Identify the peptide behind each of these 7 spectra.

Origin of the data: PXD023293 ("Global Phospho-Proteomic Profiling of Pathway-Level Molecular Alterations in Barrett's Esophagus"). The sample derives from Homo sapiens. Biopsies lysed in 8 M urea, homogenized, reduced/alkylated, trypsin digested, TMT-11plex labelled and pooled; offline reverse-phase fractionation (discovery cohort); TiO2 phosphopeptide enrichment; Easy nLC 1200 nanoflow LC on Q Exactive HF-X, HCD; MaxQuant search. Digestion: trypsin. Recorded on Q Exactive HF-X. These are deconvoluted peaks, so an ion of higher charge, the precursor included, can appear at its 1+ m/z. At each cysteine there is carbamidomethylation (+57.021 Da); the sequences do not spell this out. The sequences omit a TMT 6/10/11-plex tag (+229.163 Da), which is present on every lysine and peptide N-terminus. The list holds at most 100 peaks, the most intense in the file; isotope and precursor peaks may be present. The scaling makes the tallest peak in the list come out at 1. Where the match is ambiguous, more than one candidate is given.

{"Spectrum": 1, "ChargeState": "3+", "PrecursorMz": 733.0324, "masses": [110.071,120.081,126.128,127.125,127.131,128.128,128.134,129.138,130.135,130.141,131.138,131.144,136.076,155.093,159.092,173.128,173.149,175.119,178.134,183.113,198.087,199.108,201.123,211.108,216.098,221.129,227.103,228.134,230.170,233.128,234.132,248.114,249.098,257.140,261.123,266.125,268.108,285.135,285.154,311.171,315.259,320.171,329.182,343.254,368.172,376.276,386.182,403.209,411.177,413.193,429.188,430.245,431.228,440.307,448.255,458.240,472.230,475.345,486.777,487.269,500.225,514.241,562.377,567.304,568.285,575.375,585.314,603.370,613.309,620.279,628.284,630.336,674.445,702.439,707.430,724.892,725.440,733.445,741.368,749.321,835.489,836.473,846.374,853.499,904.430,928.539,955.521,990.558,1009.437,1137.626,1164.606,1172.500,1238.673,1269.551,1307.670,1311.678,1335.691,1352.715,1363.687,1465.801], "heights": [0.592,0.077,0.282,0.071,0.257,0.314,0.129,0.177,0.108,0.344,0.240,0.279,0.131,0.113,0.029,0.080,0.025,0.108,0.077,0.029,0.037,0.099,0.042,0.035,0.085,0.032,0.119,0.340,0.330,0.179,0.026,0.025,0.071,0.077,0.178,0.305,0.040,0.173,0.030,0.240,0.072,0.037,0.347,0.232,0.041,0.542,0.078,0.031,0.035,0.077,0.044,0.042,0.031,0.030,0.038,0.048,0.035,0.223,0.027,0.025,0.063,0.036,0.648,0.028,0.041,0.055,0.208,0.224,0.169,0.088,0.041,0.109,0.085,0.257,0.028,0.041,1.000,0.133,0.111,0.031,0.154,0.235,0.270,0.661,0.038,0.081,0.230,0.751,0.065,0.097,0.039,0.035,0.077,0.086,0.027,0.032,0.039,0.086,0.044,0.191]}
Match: LPYVPEPYYPESGWDR (prob. 90%)
Species: Homo sapiens
Annotation:
126.13  reporter
127.13  reporter
127.13  reporter
128.13  reporter
128.13  reporter
129.14  reporter
130.14  reporter
130.14  reporter
131.14  reporter
131.14  reporter
136.08  Y immonium
159.09  W immonium
175.12  y1
230.17  cleaved tag
315.26  a1
343.25  b1
440.31  b2
575.38  a3
603.37  b3
620.28  y5
674.45  a4
702.44  b4
749.32  y6
846.37  y7
928.54  b6
1009.44  y8
1172.50  y9
1269.55  y10

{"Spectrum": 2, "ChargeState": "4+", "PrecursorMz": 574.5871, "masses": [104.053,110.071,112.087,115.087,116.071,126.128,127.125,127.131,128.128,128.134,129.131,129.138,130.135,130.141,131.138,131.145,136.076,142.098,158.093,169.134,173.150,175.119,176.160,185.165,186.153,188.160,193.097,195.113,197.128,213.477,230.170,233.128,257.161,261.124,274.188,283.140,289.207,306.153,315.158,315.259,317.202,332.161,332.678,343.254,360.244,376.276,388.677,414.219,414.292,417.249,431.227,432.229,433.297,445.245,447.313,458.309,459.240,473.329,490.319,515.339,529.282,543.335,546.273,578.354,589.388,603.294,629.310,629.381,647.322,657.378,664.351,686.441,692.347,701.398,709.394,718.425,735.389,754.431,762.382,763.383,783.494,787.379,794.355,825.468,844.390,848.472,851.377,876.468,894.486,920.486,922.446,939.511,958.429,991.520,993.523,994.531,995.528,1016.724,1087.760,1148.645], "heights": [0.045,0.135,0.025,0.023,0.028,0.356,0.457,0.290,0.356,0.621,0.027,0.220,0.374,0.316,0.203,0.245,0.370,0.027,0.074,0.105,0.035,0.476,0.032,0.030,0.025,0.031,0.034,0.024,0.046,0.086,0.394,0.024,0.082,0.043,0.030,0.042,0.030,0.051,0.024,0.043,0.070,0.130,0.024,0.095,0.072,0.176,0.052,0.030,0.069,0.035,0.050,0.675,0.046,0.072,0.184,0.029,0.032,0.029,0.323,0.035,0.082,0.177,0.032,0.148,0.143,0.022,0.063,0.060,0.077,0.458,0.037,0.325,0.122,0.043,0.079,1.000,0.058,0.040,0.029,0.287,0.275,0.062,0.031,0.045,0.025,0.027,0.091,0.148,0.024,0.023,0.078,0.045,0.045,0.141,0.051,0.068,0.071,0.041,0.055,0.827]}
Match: SDPEGENIHAGLLKK (prob. 90%)
Species: Homo sapiens
Annotation:
110.07  H immonium
126.13  reporter
127.13  reporter
127.13  reporter
128.13  reporter
128.13  reporter
129.13  reporter
129.14  reporter
130.14  reporter
130.14  reporter
131.14  reporter
131.15  reporter
230.17  cleaved tag
289.21  a1
317.20  b1
376.28  y1
414.22  b2-H2O
432.23  b2
529.28  b3
844.39  b6
958.43  b7
1016.72  y5
1087.76  y6

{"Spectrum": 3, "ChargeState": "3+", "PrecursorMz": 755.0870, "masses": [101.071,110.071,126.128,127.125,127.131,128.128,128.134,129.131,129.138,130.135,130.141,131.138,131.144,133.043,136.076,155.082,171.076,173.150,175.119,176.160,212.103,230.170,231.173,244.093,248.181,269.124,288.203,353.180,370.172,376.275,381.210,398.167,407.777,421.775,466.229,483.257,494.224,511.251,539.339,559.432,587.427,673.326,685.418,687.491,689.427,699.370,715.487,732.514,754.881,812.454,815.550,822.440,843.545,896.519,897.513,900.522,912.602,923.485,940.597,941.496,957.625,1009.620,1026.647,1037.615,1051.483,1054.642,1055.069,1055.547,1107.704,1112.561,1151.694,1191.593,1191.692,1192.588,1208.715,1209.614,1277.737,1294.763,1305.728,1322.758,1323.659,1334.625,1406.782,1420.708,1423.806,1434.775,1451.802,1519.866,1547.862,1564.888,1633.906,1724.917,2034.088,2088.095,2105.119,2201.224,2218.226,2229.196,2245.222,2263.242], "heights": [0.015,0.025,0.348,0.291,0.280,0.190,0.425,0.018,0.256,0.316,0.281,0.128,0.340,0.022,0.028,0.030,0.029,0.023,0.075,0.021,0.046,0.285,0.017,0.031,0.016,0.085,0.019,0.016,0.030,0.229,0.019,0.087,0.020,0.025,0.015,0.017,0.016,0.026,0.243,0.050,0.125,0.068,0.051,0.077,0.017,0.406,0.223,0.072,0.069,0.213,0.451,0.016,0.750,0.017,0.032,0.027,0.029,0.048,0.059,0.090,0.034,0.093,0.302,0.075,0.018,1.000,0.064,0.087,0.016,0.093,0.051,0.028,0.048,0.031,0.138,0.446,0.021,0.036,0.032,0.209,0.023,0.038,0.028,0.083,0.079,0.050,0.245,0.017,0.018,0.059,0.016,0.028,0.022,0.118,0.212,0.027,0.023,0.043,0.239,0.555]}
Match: KQQPNPGNELCYK (prob. 99%)
Species: Homo sapiens
Annotation:
101.07  Q immonium
126.13  reporter
127.13  reporter
127.13  reporter
128.13  reporter
128.13  reporter
129.13  reporter
129.14  reporter
130.14  reporter
130.14  reporter
131.14  reporter
131.14  reporter
133.04  C(cam) immonium
136.08  Y immonium
155.08  PG internal
212.10  PN internal
230.17  cleaved tag
231.17  cleaved tag isotope
244.09  NE internal
269.12  NPG internal
376.28  y1
398.17  PGNE internal
511.25  PGNEL internal
539.34  y2
559.43  a1
587.43  b1
687.49  a2
699.37  y3
715.49  b2
812.45  y4
815.55  a3
843.55  b3
912.60  a4
923.49  y5-H2O
940.60  b4
941.50  y5
1026.65  a5
1037.62  b5-NH3
1054.64  b5
1055.55  y6
1112.56  y7
1151.69  b6
1191.59  y8-H2O
1191.69  b7-NH3
1192.59  y8-NH3
1208.72  b7
1209.61  y8
1294.76  a8
1305.73  b8-NH3
1322.76  b8
1323.66  y9
1420.71  y10
1423.81  a9
1434.78  b9-NH3
1451.80  b9
1547.86  b10-NH3
1564.89  b10
1724.92  b11
2263.24  parent

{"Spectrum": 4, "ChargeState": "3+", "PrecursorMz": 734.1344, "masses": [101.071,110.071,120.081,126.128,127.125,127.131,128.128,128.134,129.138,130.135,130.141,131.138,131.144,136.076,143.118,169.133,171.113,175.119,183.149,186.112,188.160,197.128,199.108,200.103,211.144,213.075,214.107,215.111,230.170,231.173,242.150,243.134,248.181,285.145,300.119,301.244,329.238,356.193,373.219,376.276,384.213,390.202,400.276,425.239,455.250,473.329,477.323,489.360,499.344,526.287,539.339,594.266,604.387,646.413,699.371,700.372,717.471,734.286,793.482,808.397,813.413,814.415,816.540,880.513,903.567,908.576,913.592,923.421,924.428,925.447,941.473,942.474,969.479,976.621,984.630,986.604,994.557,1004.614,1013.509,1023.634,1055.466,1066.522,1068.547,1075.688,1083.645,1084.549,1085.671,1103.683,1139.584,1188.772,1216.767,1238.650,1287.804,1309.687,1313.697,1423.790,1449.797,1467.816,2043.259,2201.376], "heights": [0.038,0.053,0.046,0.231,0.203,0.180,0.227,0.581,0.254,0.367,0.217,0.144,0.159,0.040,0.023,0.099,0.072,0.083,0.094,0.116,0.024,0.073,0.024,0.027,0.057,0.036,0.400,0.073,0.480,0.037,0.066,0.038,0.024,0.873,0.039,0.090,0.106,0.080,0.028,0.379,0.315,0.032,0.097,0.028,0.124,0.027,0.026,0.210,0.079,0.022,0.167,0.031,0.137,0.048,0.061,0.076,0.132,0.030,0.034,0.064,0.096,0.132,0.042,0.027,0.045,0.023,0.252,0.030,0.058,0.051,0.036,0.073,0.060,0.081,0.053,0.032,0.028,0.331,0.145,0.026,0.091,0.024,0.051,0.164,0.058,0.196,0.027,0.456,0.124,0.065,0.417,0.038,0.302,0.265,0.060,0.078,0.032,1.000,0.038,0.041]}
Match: TKQSTVLAPVIDLK (prob. 99%)
Species: Homo sapiens
Annotation:
101.07  Q immonium
126.13  reporter
127.13  reporter
127.13  reporter
128.13  reporter
128.13  reporter
129.14  reporter
130.14  reporter
130.14  reporter
131.14  reporter
131.14  reporter
230.17  cleaved tag
231.17  cleaved tag isotope
376.28  y1
425.24  PVID internal
489.36  y2
604.39  y3
717.47  y4
816.54  b3
903.57  b4
913.59  y6
976.62  a5
984.63  y7
986.60  b5-H2O
1004.61  b5
1075.69  a6
1085.67  b6-H2O
1103.68  b6
1188.77  a7
1216.77  b7
1287.80  b8

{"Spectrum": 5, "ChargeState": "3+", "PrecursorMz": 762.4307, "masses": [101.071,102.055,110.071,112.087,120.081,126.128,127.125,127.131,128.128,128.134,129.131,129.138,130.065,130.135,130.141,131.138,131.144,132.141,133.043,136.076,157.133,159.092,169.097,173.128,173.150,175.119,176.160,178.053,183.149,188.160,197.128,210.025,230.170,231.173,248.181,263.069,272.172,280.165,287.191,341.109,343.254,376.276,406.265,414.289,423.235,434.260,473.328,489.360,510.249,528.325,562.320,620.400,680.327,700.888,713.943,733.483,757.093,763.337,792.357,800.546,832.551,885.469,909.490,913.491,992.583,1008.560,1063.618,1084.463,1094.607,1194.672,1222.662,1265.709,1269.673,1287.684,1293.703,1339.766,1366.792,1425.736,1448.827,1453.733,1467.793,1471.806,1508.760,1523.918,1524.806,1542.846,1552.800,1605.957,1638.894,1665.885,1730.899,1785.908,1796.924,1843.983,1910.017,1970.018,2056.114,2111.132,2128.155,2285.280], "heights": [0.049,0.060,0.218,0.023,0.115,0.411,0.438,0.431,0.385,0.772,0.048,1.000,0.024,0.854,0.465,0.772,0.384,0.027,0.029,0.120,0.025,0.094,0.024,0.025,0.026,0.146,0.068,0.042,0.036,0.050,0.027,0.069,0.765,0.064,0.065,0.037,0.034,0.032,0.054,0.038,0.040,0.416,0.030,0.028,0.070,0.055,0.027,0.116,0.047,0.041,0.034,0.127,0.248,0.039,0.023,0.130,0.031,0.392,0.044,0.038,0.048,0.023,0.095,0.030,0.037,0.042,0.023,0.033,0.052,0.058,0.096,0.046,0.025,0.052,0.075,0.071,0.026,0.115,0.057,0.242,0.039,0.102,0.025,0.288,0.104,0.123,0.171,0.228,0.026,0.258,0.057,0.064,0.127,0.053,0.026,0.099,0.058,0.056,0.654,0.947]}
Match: GFMDGKQACVLMIK (prob. 99%)
Species: Homo sapiens
Annotation:
101.07  Q immonium
120.08  F immonium
126.13  reporter
127.13  reporter
127.13  reporter
128.13  reporter
128.13  reporter
129.13  reporter
129.14  reporter
130.14  reporter
130.14  reporter
131.14  reporter
131.14  reporter
132.14  reporter isotope
133.04  C(cam) immonium
230.17  cleaved tag
231.17  cleaved tag isotope
287.19  b1
376.28  y1
406.27  a2
434.26  b2
489.36  y2
620.40  y3
680.33  b4
733.48  y4
832.55  y5
992.58  y6
1063.62  y7
1094.61  b6
1194.67  a7
1222.66  b7
1265.71  a8
1293.70  b8
1425.74  a9
1453.73  b9
1524.81  a10
1552.80  b10
1605.96  y10
1665.89  b11
1796.92  b12
1910.02  b13
2285.28  parent

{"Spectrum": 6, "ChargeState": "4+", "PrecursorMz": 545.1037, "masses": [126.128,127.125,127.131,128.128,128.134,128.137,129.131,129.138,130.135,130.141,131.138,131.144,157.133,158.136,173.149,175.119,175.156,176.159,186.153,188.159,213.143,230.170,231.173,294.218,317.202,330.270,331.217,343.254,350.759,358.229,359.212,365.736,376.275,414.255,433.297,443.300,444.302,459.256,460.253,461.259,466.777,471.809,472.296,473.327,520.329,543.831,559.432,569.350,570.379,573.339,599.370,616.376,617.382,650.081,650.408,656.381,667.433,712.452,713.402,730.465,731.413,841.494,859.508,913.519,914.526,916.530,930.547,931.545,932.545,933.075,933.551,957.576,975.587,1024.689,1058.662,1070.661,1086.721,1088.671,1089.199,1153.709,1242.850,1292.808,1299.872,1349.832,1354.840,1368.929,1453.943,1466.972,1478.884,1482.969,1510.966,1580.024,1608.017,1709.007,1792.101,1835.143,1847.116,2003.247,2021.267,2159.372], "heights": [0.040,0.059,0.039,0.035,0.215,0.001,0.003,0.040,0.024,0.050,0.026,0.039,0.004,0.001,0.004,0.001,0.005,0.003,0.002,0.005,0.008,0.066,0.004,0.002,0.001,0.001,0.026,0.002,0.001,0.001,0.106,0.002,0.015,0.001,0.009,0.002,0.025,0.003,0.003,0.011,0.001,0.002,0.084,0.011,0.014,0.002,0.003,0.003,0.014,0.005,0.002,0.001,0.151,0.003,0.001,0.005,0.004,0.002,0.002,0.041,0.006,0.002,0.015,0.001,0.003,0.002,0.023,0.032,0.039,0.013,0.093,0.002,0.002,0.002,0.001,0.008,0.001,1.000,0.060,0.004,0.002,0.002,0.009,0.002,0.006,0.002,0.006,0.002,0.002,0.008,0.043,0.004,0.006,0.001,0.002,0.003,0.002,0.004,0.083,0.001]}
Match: KLQGKGPGGPPPK (prob. 90%)
Species: Homo sapiens
Annotation:
126.13  reporter
127.13  reporter
127.13  reporter
128.13  reporter
128.13  reporter
128.14  reporter
129.13  reporter
129.14  reporter
130.14  reporter
130.14  reporter
131.14  reporter
131.14  reporter
230.17  cleaved tag
231.17  cleaved tag isotope
294.22  b1++
350.76  b2++
376.28  y1
443.30  b4++
473.33  y2
559.43  a1
570.38  y3
650.41  y4-NH3
667.43  y4
1089.20  parent++
1242.85  b5
1292.81  y9
1299.87  b6
1349.83  y10
1453.94  b8
1482.97  a9
1510.97  b9
1580.02  a10
1608.02  b10

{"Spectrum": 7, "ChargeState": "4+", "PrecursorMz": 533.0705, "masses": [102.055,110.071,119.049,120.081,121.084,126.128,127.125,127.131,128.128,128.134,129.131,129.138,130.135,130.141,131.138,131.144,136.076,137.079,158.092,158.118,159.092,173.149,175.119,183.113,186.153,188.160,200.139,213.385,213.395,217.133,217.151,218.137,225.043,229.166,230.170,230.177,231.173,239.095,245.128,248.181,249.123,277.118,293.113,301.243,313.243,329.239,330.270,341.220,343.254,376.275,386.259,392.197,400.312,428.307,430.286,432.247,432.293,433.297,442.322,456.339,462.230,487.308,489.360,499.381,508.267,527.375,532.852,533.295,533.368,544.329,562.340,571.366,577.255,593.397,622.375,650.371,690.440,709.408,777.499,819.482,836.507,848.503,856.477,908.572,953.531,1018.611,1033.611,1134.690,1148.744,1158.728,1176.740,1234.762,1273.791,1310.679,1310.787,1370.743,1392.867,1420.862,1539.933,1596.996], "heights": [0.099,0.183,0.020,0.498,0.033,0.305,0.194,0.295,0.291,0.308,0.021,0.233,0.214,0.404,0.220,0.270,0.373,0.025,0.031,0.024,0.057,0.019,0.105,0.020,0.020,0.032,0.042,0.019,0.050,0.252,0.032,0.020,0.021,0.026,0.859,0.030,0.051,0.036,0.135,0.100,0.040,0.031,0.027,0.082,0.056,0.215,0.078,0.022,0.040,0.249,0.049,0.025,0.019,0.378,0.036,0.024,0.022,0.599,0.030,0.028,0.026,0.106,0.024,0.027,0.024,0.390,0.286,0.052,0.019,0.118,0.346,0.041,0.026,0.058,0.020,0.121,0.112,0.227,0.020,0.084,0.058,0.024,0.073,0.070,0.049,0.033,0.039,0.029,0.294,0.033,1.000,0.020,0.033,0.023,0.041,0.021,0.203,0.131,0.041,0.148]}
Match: VVVYEKPFFEGK (prob. 99%)
Species: Homo sapiens
Annotation:
102.06  E immonium
120.08  F immonium
121.08  F immonium isotope
126.13  reporter
127.13  reporter
127.13  reporter
128.13  reporter
128.13  reporter
129.13  reporter
129.14  reporter
130.14  reporter
130.14  reporter
131.14  reporter
131.14  reporter
136.08  Y immonium
137.08  Y immonium isotope
217.13  PF-CO internal
217.15  y2++
218.14  PF-CO internal isotope
230.17  cleaved tag
231.17  cleaved tag isotope
245.13  PF internal
249.12  FE-CO internal
277.12  FE internal
293.11  YE internal
301.24  a1
329.24  b1
376.28  y1
392.20  PFF internal
400.31  a2
428.31  b2
433.30  y2
487.31  EK internal
499.38  a3
527.38  b3
544.33  y3-H2O
562.34  y3
650.37  YEK internal
690.44  b4
709.41  y4
819.48  b5
856.48  y5
953.53  y6
1148.74  a6
1158.73  b6-H2O
1176.74  b6
1273.79  b7
1310.79  y7
1392.87  a8
1420.86  b8